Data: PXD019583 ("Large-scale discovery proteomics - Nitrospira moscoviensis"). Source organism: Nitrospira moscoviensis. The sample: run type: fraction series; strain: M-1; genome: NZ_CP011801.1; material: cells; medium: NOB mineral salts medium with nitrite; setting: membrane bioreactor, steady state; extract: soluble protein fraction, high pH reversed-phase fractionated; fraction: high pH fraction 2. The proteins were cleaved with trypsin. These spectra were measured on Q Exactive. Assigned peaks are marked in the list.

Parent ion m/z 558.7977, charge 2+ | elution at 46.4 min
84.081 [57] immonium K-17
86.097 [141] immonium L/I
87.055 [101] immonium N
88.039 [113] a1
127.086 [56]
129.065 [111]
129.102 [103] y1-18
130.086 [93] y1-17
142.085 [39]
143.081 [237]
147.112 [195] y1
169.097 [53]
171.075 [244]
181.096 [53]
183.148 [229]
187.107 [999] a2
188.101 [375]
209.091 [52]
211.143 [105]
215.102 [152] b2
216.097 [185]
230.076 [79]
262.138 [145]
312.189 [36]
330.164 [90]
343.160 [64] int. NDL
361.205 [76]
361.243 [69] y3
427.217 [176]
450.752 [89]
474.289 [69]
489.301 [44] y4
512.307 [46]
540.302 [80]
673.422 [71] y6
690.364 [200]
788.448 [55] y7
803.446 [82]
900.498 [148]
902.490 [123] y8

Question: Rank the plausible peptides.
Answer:
1) DVNDLAQTIK	0.95
Another precursor seems to contribute: NTPLTDIVDK (2+, m/z 558.30): b2 216.10, y2 262.14, y3 361.21, y4 474.29, y6 690.36, y7 803.45, y8 900.50